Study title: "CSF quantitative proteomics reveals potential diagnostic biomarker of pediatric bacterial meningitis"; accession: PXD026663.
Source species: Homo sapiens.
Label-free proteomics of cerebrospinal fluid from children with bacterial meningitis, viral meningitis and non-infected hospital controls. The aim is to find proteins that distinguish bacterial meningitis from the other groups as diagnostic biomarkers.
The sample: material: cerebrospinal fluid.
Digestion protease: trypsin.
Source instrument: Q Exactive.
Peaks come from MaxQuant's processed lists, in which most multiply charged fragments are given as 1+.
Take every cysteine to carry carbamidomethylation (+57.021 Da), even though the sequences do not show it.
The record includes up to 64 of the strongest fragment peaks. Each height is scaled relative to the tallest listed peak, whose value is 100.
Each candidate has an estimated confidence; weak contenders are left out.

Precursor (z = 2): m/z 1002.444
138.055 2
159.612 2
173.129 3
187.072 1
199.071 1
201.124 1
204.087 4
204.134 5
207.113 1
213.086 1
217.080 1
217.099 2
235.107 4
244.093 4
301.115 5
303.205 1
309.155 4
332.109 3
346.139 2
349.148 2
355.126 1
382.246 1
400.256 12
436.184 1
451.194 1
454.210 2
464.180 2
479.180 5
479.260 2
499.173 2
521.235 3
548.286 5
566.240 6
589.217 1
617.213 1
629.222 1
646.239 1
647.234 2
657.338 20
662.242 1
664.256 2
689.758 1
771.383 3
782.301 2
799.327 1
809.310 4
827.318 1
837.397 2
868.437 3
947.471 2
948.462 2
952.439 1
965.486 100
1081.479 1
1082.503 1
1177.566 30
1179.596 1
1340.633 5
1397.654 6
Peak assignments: y2 at 204.13, y3 at 303.21, y4 at 400.26, y6 at 657.34, y7 at 771.38, y8 at 868.44, y9 at 965.49, y11 at 1177.57, y12 at 1340.63, y13 at 1397.65, b2 at 235.11, b4 at 479.18, b6 at 664.26, b7 at 827.32, y4-H2O at 382.25, y9-NH3 at 948.46, b2-H2O at 217.10, b3-H2O at 346.14, b6-NH3 at 647.23, b7-H2O at 809.31, a2 at 207.11, a7 at 799.33, internal SE-H2O at 199.07, internal PD at 213.09, internal SE at 217.08, internal DQ at 244.09, internal DQG at 301.12, internal PPN at 309.16, internal SED at 332.11, internal QGY at 349.15, internal PCPV at 454.21, internal DQGY at 464.18, internal PDPPN at 521.24, internal PPNPC at 566.24
Best hit: FSEDQGYPDPPNPCPVGK (confidence 99%)
Mods: only the fixed ones
Intensity explained: 85%
Backbone bonds with an ion: 12 of 17
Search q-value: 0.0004
Measured neutral mass: 2002.873 Da
Order taken from the database: F1-S2, E3-D4, P8-D9, P13-C14, G17-K18